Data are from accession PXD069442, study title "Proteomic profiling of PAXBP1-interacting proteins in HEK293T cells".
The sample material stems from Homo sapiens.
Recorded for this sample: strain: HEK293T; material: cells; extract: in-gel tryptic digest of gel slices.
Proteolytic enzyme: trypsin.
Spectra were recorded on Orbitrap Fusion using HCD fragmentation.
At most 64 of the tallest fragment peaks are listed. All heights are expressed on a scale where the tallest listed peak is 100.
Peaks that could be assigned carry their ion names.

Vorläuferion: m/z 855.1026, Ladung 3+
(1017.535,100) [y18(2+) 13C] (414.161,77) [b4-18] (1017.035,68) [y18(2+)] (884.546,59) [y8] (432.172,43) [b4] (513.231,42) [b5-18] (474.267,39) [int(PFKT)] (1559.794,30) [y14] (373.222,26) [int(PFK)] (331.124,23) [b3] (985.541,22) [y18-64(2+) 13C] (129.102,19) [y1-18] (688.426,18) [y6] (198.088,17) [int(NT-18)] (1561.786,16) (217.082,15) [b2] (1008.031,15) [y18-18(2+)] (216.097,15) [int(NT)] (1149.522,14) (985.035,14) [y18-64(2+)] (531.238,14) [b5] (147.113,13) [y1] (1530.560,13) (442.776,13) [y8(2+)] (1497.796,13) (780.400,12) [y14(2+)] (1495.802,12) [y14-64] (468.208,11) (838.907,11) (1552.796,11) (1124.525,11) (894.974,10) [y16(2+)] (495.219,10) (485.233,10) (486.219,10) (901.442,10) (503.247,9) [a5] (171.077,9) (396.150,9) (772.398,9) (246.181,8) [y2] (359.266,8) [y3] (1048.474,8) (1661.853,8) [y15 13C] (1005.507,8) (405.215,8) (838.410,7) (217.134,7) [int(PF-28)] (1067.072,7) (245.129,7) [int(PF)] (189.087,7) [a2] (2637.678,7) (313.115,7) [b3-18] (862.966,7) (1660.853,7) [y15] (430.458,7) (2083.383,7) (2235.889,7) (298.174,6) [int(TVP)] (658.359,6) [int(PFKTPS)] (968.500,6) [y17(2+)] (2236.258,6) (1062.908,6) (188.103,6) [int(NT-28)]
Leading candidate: TDNTVPFKTPSNEM(+15.99)TPVTIDLVK (very high, 99%)
Modified residues: oxidation on M14; Molecular formula: C112H183N27O39S; Calculated mass: 2562.2887 Da; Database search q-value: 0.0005; Source protein: PAX3- and PAX7-binding protein 1 (PAXBP1, Q9Y5B6); Position in protein: 370-392; Taxon: Homo sapiens; Precursor neutral mass: 2562.286 Da; Order not shown by the fragments: T1-D2, P10-T15, P16-V17, T18-D20